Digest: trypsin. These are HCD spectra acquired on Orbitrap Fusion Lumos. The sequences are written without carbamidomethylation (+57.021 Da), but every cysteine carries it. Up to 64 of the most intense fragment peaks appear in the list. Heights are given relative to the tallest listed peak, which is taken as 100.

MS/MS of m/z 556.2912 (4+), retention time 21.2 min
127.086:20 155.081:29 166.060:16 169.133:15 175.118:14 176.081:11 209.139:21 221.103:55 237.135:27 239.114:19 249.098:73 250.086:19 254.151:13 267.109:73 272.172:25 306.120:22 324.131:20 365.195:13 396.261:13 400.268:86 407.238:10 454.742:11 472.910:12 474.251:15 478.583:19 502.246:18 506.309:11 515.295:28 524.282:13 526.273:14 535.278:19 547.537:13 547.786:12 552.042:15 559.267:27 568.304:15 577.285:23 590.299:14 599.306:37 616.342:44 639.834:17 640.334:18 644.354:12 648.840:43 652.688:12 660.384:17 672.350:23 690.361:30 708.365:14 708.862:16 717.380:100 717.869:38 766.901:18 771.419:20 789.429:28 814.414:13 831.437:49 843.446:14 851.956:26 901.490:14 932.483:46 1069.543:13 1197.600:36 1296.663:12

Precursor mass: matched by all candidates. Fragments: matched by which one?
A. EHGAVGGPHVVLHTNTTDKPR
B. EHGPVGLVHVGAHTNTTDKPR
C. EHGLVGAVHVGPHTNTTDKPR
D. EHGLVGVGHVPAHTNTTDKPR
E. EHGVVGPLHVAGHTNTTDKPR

The answer is B, EHGPVGLVHVGAHTNTTDKPR.

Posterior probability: 0.99
Peaks accounted for: y3 at 400.268, b2-H2O at 249.098, b2 at 267.109, y7 at 831.437, y8 at 932.483, y5 at 616.342, y12²⁺ at 648.840, y11²⁺ at 599.306, y11 at 1197.600, b7 at 690.361, internal GP at 155.081, y4 at 515.295, b8 at 789.429, b6-H2O at 559.267, internal VH at 237.135, y16²⁺ at 851.956, y2 at 272.172, b7-H2O at 672.350, b3-H2O at 306.120, internal VH-CO at 209.139, b3 at 324.131, internal GP-CO at 127.086, b8-H2O at 771.419, a2 at 239.114, y13³⁺ at 478.583, y9²⁺ at 535.278, y14²⁺ at 766.901, b5-H2O at 502.246, y12-H2O²⁺ 13C at 640.334, y12-H2O²⁺ at 639.834, y13-NH3²⁺ at 708.862, precursor-NH3⁴⁺ at 552.042, y16³⁺ at 568.304, y13-H2O²⁺ at 708.365, y11-H2O²⁺ at 590.299, y1 at 175.118, y16-NH3²⁺ at 843.446, y17²⁺ at 901.490, y9-H2O²⁺ at 526.273, y9 at 1069.543, internal HVGA at 365.195, y7-NH3 at 814.414, internal GPV at 254.151, y12 at 1296.663, y19³⁺ at 652.688, b9-H2O²⁺ at 454.742, internal GLVH at 407.238